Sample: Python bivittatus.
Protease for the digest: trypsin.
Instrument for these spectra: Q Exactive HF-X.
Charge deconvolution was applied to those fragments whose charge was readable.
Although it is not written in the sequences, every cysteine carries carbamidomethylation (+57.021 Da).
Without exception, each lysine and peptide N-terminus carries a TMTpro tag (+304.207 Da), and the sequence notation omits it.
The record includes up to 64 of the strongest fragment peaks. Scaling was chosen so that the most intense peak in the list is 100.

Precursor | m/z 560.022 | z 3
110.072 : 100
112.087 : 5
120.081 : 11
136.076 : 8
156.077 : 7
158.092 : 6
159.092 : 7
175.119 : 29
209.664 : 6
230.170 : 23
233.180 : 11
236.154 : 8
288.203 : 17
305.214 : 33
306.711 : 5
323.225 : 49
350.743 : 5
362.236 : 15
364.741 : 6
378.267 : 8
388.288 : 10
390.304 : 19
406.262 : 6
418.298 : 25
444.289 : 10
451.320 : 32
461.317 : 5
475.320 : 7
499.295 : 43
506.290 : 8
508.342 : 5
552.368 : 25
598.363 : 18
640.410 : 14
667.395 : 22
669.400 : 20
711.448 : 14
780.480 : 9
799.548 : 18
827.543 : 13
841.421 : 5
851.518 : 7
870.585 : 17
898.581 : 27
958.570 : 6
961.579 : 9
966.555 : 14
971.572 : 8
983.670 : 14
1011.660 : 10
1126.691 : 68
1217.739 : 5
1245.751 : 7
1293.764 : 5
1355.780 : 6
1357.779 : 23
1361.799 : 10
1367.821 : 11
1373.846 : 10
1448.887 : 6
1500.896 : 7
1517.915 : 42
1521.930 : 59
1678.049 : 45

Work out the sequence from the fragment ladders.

Precursor (3+) at m/z 560.022: neutral mass 1677.044 Da.

The y ions, taken from the C-terminus, build up from water plus a proton (19.018):
y1 451.320: +432.302 = K(+304.21)
y2 552.368: +101.048 = T
y3 667.395: +115.027 = D
y4 780.480: +113.085 = L/I
y5 851.518: +71.038 = A
y ion 1217.739: +366.221 = a gap of unknown composition
From the final y ion to the full peptide (MH+): 460.31 = R with the terminal +304.21

b series from the N-terminal end, starting value H+ (1.007):
b1 461.317: +460.310 = R with the terminal +304.21
b ion 827.543: +366.226 = a gap of unknown composition
b ion 898.581: +71.038 = A
b ion 1011.660: +113.079 = L/I
b ion 1126.691: +115.031 = D
Remaining mass between the last b ion and MH+ - H2O: 533.35 = possibly K(+304.21) + T (order not shown)

These steps get as far as R<366.226>ALDTK, leaving the gaps open. L = Leu or Ile.

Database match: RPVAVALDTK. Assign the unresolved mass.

PVAV accounts for the 366.226 gap (calc. 366.227).
Total: 1677.043 Da calculated, 1677.044 Da from the precursor.

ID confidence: firm
Matched peaks:
b8 1126.691
parent 1678.049
tag ion 305.214
y1 451.320
b6 898.581
y2 552.368
y3 667.395
a5 799.548
a6 870.585
b4-NH3 711.448
a7 983.670
b3-NH3 640.410
b5 827.543
b7 1011.660
y4 780.480
y5 851.518
b4²⁺ 364.741
b1 461.317
immonium R-NH3 112.087
y9 1217.739